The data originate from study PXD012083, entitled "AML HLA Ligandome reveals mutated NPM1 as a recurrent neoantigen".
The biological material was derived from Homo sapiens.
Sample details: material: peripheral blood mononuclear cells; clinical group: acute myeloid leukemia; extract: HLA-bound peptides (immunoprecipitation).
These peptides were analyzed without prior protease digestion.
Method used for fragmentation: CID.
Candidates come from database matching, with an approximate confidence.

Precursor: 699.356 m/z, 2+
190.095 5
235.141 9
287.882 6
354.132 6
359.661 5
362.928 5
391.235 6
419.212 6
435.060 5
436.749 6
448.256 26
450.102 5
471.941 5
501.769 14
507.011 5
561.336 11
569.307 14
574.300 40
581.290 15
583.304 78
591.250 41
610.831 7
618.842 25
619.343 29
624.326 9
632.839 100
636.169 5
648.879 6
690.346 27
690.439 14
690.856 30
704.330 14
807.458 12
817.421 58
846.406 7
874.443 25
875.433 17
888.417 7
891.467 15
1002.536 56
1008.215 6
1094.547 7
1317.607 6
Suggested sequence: FRDGDILGKYVD
Est. probability: 99%
Next best: -
Matched intensity: 71%
Cleavages seen: 9 of 11
Organism: Homo sapiens
Residues the ladder does not order: F1-R2, G4-D5
Ions assigned: internal-KYV 391.235 | b(3) 419.212 | internal-GKYV 448.256 | b(9) 2+ 501.769 | b(10)-H2O 2+ 574.300 | y(5) 581.290 | b(10) 2+ 583.304 | b(5) 591.250 | b(11)-NH3 2+ 624.326 | b(11) 2+ 632.839 | p-H2O 2+ 690.346 | p-NH3 2+ 690.856 | b(6) 704.330 | y(7) 807.458 | b(7) 817.421 | b(8) 874.443 | b(9) 1002.536 | y(10) 1094.547